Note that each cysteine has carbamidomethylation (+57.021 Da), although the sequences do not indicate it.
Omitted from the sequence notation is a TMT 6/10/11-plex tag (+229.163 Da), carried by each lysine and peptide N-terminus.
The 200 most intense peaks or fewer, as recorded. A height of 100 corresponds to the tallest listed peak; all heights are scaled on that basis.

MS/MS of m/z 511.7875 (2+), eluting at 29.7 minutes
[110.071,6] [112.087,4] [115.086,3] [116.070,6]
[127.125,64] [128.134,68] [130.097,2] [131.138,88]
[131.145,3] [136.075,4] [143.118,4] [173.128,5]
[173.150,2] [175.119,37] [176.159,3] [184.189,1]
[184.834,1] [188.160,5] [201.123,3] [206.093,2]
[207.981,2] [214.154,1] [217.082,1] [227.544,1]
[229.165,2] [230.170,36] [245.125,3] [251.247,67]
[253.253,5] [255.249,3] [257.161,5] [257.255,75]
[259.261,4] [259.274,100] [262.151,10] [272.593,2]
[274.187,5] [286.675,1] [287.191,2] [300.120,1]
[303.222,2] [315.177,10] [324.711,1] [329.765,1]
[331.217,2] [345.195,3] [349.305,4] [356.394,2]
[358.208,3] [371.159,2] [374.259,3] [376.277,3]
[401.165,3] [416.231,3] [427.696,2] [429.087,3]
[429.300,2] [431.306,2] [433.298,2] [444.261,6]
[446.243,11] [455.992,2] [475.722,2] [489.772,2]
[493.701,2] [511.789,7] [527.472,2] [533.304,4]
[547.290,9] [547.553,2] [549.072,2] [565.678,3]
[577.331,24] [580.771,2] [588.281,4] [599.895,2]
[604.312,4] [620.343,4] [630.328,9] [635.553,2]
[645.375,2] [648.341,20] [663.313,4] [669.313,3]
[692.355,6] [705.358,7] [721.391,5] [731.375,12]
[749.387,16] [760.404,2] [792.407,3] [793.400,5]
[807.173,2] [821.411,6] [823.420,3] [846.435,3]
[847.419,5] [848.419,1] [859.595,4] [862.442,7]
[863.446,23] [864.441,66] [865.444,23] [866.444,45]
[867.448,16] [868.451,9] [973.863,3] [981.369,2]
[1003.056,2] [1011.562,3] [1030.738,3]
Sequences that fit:
1. TDTTTVR | 98%
Modifications: only the fixed ones; Elemental formula: C39[13C]4H76N11[15N]O16; Mass error: -0.2 ppm; Share of listed intensity explained: 40%; Backbone bonds with an ion: 6 of 6; Order taken from the database: none
What each peak is: reporter ion 131.14 | reporter ion 128.13 | reporter ion 127.13 | y(1) 175.12 | tag ion 230.17 | y(5) 577.33 | b(4) 648.34 | b(5) 749.39 | b(5)-18 731.38 | b(2) 446.24 | b(4)-18 630.33 | b(3) 547.29 | prec^2 511.79 | y(6) 692.36 | a(5) 721.39 | y(2)-17 257.16 | y(2) 274.19 | imm R-17 112.09 | a(4) 620.34 | y(3)-17 358.21 | reporter ion 131.15 | b(1) 331.22 | a(1) 303.22

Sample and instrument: Source organism: Mytilus galloprovincialis. Sample details: run type: fraction series; material: gills; mixed conditions: control, solvent control (acetone) and TDCPP 10 µg/L at 7 and 28 days; extract: high pH reversed-phase peptide fraction; fraction: fraction 1. Enzyme used for proteolysis: trypsin. Which instrument? LTQ Orbitrap Elite.